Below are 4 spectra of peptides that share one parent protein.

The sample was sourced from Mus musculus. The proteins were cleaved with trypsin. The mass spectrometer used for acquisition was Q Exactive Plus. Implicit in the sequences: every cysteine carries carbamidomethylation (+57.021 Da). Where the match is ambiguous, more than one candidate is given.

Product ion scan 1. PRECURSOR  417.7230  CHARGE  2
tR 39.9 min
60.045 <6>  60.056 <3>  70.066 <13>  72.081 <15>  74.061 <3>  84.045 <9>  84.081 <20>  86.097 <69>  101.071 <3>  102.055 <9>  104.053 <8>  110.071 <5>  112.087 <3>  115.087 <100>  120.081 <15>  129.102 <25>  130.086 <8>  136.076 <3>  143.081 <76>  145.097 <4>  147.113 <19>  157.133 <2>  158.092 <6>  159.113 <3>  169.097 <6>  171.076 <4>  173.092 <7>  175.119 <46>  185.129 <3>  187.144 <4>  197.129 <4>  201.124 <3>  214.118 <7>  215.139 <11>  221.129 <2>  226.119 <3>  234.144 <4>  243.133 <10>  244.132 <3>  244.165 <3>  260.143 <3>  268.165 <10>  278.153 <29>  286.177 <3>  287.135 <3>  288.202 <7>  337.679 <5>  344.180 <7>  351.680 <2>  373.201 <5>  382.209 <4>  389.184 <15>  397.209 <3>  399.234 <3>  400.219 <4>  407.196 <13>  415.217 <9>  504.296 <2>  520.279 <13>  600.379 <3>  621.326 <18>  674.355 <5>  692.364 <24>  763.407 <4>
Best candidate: AAATIEMK - firm, 99%
Labelled peaks:
| m/z | ion |
|---|---|
| 74.061 | T immonium |
| 84.045 | E-18 immonium |
| 84.081 | K-17 immonium |
| 86.097 | L/I immonium |
| 102.055 | E immonium |
| 104.053 | M immonium |
| 115.087 | a(2) |
| 129.102 | y(1)-18 |
| 130.086 | y(1)-17 |
| 143.081 | b(2) |
| 145.097 | internal-AT-28 |
| 147.113 | y(1) |
| 173.092 | internal-AT |
| 187.144 | internal-TI-28 |
| 197.129 | internal-TI-18 |
| 214.118 | b(3) |
| 215.139 | internal-TI |
| 243.133 | internal-IE |
| 260.143 | y(2)-18 |
| 268.165 | internal-ATI-18 |
| 278.153 | y(2) |
| 286.177 | internal-ATI |
| 337.679 | y(6)-18^2 |
| 344.180 | internal-TIE |
| 373.201 | y(7)-18^2 |
| 389.184 | y(3)-18 |
| 407.196 | y(3) |
| 415.217 | internal-ATIE |
| 520.279 | y(4) |
| 621.326 | y(5) |
| 674.355 | y(6)-18 |
| 692.364 | y(6) |
| 763.407 | y(7) |

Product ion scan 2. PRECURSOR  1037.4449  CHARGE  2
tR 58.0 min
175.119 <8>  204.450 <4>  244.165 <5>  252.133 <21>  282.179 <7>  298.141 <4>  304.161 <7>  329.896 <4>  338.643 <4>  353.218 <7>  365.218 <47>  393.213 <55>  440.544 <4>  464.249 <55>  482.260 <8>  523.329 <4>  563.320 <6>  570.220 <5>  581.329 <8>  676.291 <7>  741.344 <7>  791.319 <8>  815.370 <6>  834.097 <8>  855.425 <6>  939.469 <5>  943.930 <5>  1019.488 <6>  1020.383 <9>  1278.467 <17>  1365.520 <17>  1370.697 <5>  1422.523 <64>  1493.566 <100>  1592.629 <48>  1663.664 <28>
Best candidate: EPALAVAGSEENDDENEER - firm, 99%
Labelled peaks:
| m/z | ion |
|---|---|
| 175.119 | y(1) |
| 282.179 | internal-PAL |
| 298.141 | b(3) |
| 304.161 | y(2) |
| 353.218 | internal-PALA |
| 393.213 | b(4)-18 |
| 464.249 | b(5)-18 |
| 482.260 | b(5) |
| 563.320 | b(6)-18 |
| 581.329 | b(6) |
| 676.291 | y(5) |
| 791.319 | y(6) |
| 1020.383 | y(8) |
| 1278.467 | y(10) |
| 1422.523 | y(12) |
| 1493.566 | y(13) |
| 1592.629 | y(14) |
| 1663.664 | y(15) |

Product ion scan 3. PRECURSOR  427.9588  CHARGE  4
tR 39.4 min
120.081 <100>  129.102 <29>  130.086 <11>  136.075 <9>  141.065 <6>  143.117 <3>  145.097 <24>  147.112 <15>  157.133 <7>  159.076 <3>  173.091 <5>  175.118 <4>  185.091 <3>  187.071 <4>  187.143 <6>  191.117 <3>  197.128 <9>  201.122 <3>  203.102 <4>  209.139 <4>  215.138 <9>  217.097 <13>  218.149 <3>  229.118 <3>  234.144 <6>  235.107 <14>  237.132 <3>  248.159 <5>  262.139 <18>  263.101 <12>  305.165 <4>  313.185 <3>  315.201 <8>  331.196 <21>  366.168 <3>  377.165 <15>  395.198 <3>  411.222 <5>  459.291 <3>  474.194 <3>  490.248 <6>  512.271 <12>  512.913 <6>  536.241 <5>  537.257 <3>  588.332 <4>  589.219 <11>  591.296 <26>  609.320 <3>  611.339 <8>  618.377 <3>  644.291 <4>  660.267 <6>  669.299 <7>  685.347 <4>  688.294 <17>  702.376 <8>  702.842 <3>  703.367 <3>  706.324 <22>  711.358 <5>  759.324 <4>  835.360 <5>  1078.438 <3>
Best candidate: TADSDRDVFNEKPSK - firm, 99%
Labelled peaks:
| m/z | ion |
|---|---|
| 120.081 | F immonium |
| 129.102 | y(1)-18 |
| 130.086 | y(1)-17 |
| 145.097 | a(2) |
| 147.112 | y(1) |
| 173.091 | b(2) |
| 234.144 | y(2) |
| 313.185 | y(3)-18 |
| 331.196 | y(3) |
| 459.291 | y(4) |
| 474.194 | internal-DSDR |
| 512.913 | y(13)^3 |
| 588.332 | y(5) |
| 685.347 | y(6)-17 |
| 702.376 | y(6) |
| 702.842 | y(12)-17^2 |
| 711.358 | y(12)^2 |
Probably co-isolated: FDTIDDK/2 at m/z 427.20, with y(2) 262.139, b(2) 263.101, y(3) 377.165, y(4) 490.248, y(5) 591.296, y(6) 706.324

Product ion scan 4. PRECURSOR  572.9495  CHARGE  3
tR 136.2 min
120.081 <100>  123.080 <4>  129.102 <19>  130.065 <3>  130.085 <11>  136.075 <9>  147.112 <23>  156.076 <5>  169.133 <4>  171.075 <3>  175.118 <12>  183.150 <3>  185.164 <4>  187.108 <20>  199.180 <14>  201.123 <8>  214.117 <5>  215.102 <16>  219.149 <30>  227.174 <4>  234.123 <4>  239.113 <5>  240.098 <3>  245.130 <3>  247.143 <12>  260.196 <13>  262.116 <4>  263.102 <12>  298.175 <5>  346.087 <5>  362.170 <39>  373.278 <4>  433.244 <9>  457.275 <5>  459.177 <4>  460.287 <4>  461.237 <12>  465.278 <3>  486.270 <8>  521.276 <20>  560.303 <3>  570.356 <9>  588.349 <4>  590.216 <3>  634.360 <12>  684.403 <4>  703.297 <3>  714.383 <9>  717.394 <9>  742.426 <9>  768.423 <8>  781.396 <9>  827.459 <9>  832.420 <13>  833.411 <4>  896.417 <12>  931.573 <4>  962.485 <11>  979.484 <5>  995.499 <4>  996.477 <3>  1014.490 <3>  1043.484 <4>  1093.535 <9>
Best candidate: VFDVVNFDM(+15.99)INM(+15.99)LK - firm, 99%
Labelled peaks:
| m/z | ion |
|---|---|
| 120.081 | F immonium |
| 129.102 | y(1)-18 |
| 130.085 | y(1)-17 |
| 147.112 | y(1) |
| 187.108 | internal-DV-28 |
| 214.117 | internal-VN |
| 215.102 | internal-DV |
| 219.149 | a(2) |
| 234.123 | internal-NF-28 |
| 247.143 | b(2) |
| 260.196 | y(2) |
| 262.116 | internal-NF |
| 263.102 | internal-FD |
| 362.170 | b(3) |
| 433.244 | a(4) |
| 457.275 | y(4)-64 |
| 461.237 | b(4) |
| 521.276 | y(4) |
| 560.303 | b(5) |
| 570.356 | y(5)-64 |
| 634.360 | y(5) |
| 717.394 | y(6)-64 |
| 781.396 | y(6) |
| 832.420 | y(7)-64 |
| 896.417 | y(7) |
| 979.484 | y(8)-64 |
| 1043.484 | y(8) |
| 1093.535 | y(9)-64 |

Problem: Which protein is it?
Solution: Peptidylprolyl isomerase domain and WD repeat-containing protein 1 (Ppwd1, Q8CEC6).

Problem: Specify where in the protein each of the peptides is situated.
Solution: EPALAVAGSEENDDENEER (31-49), VFDVVNFDMINMLK (159-172), AAATIEMK (415-422), TADSDRDVFNEKPSK (461-475).

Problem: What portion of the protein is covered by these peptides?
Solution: Sequence coverage is 9% (56 of 646 residues).